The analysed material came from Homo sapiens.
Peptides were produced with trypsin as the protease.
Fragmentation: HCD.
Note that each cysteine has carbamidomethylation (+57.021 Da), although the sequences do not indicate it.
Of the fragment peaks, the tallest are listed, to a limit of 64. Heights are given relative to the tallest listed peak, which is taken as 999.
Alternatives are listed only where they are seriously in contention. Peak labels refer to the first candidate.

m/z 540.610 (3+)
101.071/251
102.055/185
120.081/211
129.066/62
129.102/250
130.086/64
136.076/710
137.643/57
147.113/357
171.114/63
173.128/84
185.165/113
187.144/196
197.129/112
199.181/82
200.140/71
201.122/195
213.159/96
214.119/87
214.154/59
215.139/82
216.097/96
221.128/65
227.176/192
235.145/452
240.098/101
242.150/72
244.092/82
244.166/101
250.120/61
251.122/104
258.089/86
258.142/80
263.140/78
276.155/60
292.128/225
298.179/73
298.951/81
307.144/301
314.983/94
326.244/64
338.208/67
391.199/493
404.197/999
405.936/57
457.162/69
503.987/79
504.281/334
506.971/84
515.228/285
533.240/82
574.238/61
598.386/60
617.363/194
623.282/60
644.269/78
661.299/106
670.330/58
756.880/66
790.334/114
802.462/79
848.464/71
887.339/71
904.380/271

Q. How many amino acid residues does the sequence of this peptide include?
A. Residues: 13.

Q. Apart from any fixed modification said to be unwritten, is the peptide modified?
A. The answer is no.

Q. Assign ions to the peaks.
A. 147.113 y1 | 307.144 y2 | 404.197 y3 | 533.240 y4 | 661.299 y5 | 790.334 y6 | 904.380 y7 | 263.140 b2 | 391.199 b3 | 504.281 b4 | 617.363 b5 | 129.102 y1-H2O | 130.086 y1-NH3 | 515.228 y4-H2O | 644.269 y5-NH3 | 670.330 y11-H2O^2+ | 235.145 a2 | 185.165 int LV-CO | 199.181 int LL-CO | 213.159 int LV | 214.119 int VN | 214.154 int QL-CO | 216.097 int NE-CO | 227.176 int LL | 242.150 int QL | 244.092 int NE | 258.089 int PC | 292.128 int YQ | 326.244 int LLV | 101.071 imm. Q | 102.055 imm. E | 136.076 imm. Y

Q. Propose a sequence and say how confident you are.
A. VYQLLVNEQEPCK
Probability: 0.99
Also possible: nothing close